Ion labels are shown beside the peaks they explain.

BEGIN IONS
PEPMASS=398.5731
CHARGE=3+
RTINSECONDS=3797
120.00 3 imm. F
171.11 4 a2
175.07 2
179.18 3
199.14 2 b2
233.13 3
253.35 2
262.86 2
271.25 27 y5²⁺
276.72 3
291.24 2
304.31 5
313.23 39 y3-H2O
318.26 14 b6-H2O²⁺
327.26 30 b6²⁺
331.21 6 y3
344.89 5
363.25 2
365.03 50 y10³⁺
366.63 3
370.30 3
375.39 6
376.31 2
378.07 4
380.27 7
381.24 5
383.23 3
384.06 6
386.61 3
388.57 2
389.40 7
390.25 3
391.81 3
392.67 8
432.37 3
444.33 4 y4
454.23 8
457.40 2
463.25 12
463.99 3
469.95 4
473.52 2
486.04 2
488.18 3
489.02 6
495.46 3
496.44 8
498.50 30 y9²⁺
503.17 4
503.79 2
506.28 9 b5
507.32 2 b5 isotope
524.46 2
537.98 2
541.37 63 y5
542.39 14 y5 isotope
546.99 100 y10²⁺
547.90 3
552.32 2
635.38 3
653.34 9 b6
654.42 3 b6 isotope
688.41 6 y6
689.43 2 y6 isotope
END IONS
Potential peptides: {"TPGHIFPLIAK": "99%"}
Monoisotopic mass: 1192.6968 Da
Mass error: +0.5 ppm
Share of listed intensity explained: 71%
From protein: Riboflavin biosynthesis protein RibBA (ribBA, Q186Q4)
Protein positions: 121-131
Organism: Clostridioides difficile
Precursor neutral mass: 1192.697 Da
Order taken from the database: G3-I5, I9-K11

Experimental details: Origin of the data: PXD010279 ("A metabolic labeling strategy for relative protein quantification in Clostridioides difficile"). Taxon: Clostridioides difficile 630. Cleavage enzyme: trypsin. Measured on LTQ Orbitrap Velos (CID). The fragment scans are low resolution (about ±0.5 m/z).